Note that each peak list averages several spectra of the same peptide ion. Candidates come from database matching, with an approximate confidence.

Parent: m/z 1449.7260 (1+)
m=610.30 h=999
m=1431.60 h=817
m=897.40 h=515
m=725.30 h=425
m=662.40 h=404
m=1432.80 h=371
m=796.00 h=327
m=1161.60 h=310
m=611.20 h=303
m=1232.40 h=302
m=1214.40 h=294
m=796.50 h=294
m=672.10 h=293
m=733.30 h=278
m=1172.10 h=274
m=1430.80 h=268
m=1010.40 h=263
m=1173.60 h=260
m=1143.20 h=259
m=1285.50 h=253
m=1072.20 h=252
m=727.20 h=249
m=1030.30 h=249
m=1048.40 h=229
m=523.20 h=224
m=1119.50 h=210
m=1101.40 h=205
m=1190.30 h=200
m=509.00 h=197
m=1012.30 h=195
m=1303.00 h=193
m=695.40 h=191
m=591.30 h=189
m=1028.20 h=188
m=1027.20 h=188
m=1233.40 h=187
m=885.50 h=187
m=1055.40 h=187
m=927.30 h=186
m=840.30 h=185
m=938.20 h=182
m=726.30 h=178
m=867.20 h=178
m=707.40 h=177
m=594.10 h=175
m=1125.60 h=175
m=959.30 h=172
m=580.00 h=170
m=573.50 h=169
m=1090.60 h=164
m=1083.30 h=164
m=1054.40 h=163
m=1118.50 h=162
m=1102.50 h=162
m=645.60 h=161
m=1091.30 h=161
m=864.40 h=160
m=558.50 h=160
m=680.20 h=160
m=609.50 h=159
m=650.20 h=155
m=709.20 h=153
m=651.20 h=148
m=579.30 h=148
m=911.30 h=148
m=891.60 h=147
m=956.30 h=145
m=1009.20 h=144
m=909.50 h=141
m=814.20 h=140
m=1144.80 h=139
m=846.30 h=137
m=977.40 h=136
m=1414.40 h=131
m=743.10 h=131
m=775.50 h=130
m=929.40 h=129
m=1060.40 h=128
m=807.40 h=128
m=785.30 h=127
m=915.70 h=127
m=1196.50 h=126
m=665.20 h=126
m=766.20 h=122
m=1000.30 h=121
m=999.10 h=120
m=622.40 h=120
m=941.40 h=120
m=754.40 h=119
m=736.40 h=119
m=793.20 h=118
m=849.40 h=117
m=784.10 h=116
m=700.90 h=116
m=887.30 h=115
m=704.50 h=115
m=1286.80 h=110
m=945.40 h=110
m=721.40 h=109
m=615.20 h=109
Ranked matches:
1. IYYITADSYAAAK [0.99]
Modifications: none; Monoisotopic mass: 1448.7187 Da; Organism: Escherichia coli; Order taken from the database: I1-Y2, T5-D7, A12-K13
Peaks accounted for:
523.20: y(5)
610.30: y(6)
897.40: y(9)
1010.40: y(10)
1173.60: y(11)
840.30: b(7)
927.30: b(8)
1090.60: b(9)
1161.60: b(10)
1232.40: b(11)
1285.50: b(12)-H2O
707.40: b(6)-H2O or y(7)-H2O
725.30: y(7) or b(6)
1431.60: parent-H2O
611.20: y(6) M+1
1233.40: b(11) M+1

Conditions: Source species: Escherichia coli. The data were collected using CID fragmentation. Fragments were measured at unit resolution, so match them within 0.5 m/z.